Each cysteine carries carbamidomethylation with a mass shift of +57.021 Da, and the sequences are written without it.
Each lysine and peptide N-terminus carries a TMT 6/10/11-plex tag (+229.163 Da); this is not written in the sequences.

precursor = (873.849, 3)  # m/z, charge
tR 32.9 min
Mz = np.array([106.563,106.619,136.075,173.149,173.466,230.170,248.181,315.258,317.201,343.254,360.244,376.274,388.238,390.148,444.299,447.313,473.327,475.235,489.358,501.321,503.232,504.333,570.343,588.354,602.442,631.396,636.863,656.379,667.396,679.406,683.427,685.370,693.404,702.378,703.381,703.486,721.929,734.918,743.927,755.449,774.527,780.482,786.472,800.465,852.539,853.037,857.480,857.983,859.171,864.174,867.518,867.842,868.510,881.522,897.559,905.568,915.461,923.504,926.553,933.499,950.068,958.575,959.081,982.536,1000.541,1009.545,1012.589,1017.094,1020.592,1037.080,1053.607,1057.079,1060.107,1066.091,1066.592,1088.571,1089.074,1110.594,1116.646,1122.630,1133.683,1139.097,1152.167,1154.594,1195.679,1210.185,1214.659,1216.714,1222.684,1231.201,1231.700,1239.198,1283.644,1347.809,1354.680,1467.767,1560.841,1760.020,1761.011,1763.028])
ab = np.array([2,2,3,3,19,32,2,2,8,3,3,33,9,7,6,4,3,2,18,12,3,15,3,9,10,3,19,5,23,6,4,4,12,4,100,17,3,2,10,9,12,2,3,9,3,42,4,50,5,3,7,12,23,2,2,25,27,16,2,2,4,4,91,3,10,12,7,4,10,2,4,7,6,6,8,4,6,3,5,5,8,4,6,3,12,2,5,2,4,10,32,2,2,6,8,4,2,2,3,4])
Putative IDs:
#1 SALSDPDKITLDMATLIK [99%]
Mods: only the fixed ones
Calculated monoisotopic mass: 2618.5173 Da
Bond coverage: 16 of 17
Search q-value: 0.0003
Protein match: V-type proton ATPase catalytic subunit A (CTHT_0027860, G0S792)
Residues: 697-714
Residues whose order the peaks leave open: P6-D7
Assignments: [(230.170, "whole tag"), (317.201, "b1"), (360.244, "a2"), (376.274, "y1"), (388.238, "b2"), (473.327, "a3"), (489.358, "y2"), (501.321, "b3"), (570.343, "b4-H2O"), (588.354, "b4"), (602.442, "y3"), (636.863, "b8(2+)"), (683.427, "PDKI internal"), (685.370, "b5-H2O"), (693.404, "b9(2+)"), (703.381, "b5"), (703.486, "y4"), (734.918, "b10-H2O(2+)"), (743.927, "b10(2+)"), (774.527, "y5"), (800.465, "b11(2+)"), (853.037, "y11(2+)"), (857.983, "b12(2+)"), (867.842, "precursor-H2O(3+)"), (897.559, "PDKITL internal"), (905.568, "y6"), (915.461, "b7"), (923.504, "b13(2+)"), (950.068, "y13-H2O(2+)"), (959.081, "y13(2+)"), (1000.541, "b15-H2O(2+)"), (1009.545, "b15(2+)"), (1020.592, "y7"), (1057.079, "b16-H2O(2+)"), (1060.107, "y15(2+)"), (1066.091, "b16(2+)"), (1066.592, "b16(2+)+i"), (1116.646, "y16(2+)"), (1122.630, "b17(2+)"), (1133.683, "y8"), (1152.167, "y17(2+)"), (1216.714, "y9-H2O"), (1347.809, "y10")]

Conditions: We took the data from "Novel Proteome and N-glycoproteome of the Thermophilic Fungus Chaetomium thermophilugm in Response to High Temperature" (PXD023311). Sample organism: Thermochaetoides thermophila. Sample conditions: strain: CGMCC 3.17990; material: mycelium; medium: CCM medium; time: 3 days growth; temperature: 30, 50 and 55 °C mixed in one TMT set; fraction: 11. Proteins were digested with trypsin. Mass spectrometer: Q Exactive Plus. Fragmentation method: HCD.